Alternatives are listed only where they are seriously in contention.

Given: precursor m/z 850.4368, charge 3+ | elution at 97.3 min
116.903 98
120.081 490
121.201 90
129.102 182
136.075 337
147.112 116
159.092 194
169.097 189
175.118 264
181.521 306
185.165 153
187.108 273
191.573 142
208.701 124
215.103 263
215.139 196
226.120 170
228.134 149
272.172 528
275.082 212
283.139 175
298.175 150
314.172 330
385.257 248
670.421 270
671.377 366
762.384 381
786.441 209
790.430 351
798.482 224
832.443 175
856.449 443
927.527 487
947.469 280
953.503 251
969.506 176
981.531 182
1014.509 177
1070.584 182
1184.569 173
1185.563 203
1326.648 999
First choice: QVFGSQGAFTSLDGGGIEQATLLPR, 90%
Mods: none; Formula: C112H177N31O37; Precursor mass error: -1.4 ppm; Intensity explained: 24%; Cleavages seen: 7 of 24; Organism: Toxoplasma gondii; Measured neutral mass: 2548.289 Da; Stretches of unproven order: Q1-V2, F3-I17, A20-L22
Fragment annotation:
* 272.172 = y2
* 120.081 = immonium F
* 927.527 = y8
* 670.421 = y6
* 175.118 = y1
* 385.257 = y3
* 798.482 = y7
* 228.134 = b2

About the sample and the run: Sample organism: Toxoplasma gondii ME49. Conditions of this sample: strain: ME49; extract: in-gel tryptic digest. Proteolysis was carried out with trypsin. MS instrument: Orbitrap Eclipse.